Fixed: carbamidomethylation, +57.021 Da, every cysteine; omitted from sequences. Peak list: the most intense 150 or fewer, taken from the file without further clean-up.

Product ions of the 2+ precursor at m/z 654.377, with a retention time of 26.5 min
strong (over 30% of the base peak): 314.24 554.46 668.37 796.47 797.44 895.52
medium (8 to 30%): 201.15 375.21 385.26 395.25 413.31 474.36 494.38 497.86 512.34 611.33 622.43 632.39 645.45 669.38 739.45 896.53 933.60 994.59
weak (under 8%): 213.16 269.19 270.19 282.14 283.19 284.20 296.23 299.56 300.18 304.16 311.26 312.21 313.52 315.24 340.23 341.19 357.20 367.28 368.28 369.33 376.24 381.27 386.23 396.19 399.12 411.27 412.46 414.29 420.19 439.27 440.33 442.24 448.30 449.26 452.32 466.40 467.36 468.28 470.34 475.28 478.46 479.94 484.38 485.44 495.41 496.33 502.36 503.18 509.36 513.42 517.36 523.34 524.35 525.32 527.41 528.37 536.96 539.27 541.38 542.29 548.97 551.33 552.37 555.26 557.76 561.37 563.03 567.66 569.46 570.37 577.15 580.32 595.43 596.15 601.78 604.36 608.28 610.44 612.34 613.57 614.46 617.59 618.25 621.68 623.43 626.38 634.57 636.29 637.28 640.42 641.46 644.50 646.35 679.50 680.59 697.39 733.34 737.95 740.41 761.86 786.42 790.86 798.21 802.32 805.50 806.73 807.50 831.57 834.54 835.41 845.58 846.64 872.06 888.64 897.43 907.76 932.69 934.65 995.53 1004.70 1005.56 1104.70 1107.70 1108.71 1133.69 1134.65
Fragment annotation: y3 375.21, y4 474.36, y5 611.33, y6 668.37, y7 739.45, y8 796.47, y9 895.52, y9++ 448.30, y10 994.59, y10++ 497.86, y11 1107.70, y11++ 554.46, b2 201.15, b3 314.24, b4 413.31, b5 512.34, b6 569.46, b7 640.42, b8 697.39, b9 834.54, b10 933.60, b11 1004.70, b12 1133.69, b4-H2O 395.25, b5-H2O 494.38, b6-H2O 551.33, b7-H2O 622.43, b8-H2O 679.50, a4 385.26, a5 484.38, a6 541.38, precursor-H2O++ 645.45, y3 isotope 376.24, b4-H2O isotope 396.19, b4 isotope 414.29, y4 isotope 475.28, b5-H2O isotope 495.41, b5 isotope 513.42, b6-H2O isotope 552.37, b6 isotope 570.37, y5 isotope 612.34, b7-H2O isotope 623.43, b7 isotope 641.46, y6 isotope 669.38, b8-H2O isotope 680.59, y7 isotope 740.41, y8 isotope 797.44, b9 isotope 835.41, y9 isotope 896.53, b10 isotope 934.65, y10 isotope 995.53, y11 isotope 1108.71, b12 isotope 1134.65
First choice: TVLVVGAGHVAER
Est. probability: 99%
Calculated mass: 1306.7357 Da; Share of listed intensity explained: 79%; Order taken from the database: T1-V2

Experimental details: The sample was prepared from Cutibacterium granulosum DSM 20700. Peptides were produced with trypsin as the protease. Measured on Orbitrap Fusion Lumos (CID). Fragment m/z values are accurate only to about 0.5.